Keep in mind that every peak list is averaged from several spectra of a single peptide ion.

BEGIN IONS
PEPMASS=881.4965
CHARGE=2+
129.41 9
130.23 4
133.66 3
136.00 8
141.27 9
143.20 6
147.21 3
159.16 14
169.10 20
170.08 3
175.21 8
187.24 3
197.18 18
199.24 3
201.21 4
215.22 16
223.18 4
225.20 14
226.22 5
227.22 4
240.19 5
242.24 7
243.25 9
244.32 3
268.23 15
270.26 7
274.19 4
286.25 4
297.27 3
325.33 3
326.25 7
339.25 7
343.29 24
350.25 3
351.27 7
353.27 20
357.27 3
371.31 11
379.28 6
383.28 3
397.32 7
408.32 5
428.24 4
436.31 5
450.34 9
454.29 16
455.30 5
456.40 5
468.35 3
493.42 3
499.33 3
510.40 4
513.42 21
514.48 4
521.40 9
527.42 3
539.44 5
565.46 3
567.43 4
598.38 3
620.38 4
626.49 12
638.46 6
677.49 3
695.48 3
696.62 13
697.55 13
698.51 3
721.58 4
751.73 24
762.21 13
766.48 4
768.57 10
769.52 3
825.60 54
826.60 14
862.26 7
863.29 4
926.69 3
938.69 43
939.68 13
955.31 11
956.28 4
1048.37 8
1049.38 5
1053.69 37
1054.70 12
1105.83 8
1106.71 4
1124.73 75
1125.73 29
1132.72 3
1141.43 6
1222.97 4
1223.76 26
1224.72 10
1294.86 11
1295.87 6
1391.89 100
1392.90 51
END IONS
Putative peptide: ELQPAVADIGAAIGLPAR, 99%
PTMs: none; Elemental formula: C78H132N22O24; Calculated monoisotopic mass: 1760.9785 Da; Matched intensity: 68%; Bonds covered: 14 of 17; Stretches of unproven order: E1-L2, L15-A17
Identified fragments:
- y15+, 1391.89
- y12+, 1124.73
- y9+, 825.60
- y15+ iso1, 1392.90
- y10+, 938.69
- y11+, 1053.69
- y12+ iso1, 1125.73
- y13+, 1223.76
- y16-H2O++, 751.73
- y3+ or a3+, 343.29
- y5+, 513.42
- b3-H2O+, 353.27
- a2+, 215.22
- b2-H2O+, 225.20
- y9+ iso1, 826.60
- y10+ iso1, 939.68
- y15++, 696.62
- y7+, 697.55
- y6+, 626.49
- y11+ iso1, 1054.70
- b3+, 371.31
- y14+, 1294.86
- y13+ iso1, 1224.72
- y8+, 768.57
- b4-H2O+, 450.34
- b5-H2O+, 521.40
- b2+, 243.25
- y1+, 175.21
- y3-NH3+, 326.25
- y14+ iso1, 1295.87
- b6+, 638.46
- y4+, 456.40
- b5+, 539.44
- b6-H2O+, 620.38
- y5+ iso1, 514.48
- b4+, 468.35
- y11++, 527.42
- y7+ iso1, 698.51
- y8+ iso1, 769.52
- y3-H2O+, 325.33

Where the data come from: organism=Zea mays. How were the ions fragmented? By HCD. Fragment tolerance: 0.5 m/z.